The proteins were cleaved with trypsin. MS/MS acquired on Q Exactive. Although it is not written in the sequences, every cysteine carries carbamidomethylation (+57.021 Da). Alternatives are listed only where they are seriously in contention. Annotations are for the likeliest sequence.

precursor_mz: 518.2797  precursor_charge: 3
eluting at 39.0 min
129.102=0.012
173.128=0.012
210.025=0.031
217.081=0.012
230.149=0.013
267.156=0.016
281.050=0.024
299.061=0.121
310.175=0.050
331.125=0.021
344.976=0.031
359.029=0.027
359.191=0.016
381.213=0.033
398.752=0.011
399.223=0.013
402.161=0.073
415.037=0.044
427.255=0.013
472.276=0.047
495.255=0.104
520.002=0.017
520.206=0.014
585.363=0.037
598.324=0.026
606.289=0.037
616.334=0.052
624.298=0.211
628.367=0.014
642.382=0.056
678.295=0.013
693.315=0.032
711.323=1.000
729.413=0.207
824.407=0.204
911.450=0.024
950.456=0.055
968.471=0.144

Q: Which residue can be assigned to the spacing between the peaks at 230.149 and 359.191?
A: Gap 129.042: glutamate (E), residue mass 129.043.

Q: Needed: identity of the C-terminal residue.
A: K (lysine).

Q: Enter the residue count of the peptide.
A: A total of 14 residues.

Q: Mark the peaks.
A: {"310.175": "y2", "381.213": "y3", "495.255": "y4", "624.298": "y5", "711.323": "y6", "824.407": "y7", "911.450": "y8", "968.471": "y9", "230.149": "b2", "359.191": "b3", "472.276": "b4", "585.363": "b5", "642.382": "b6", "729.413": "b7", "129.102": "y1-H2O", "606.289": "y5-H2O", "693.315": "y6-H2O", "950.456": "y9-H2O", "217.081": "int(SE)", "331.125": "int(SEN)", "402.161": "int(SENA)"}

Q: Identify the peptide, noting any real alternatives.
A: TKELLGSLSENAYK
Est. probability: 99%

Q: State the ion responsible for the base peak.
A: You are looking at y6 at m/z 711.323, which corresponds to the last 6 residues (SENAYK), charge 1+.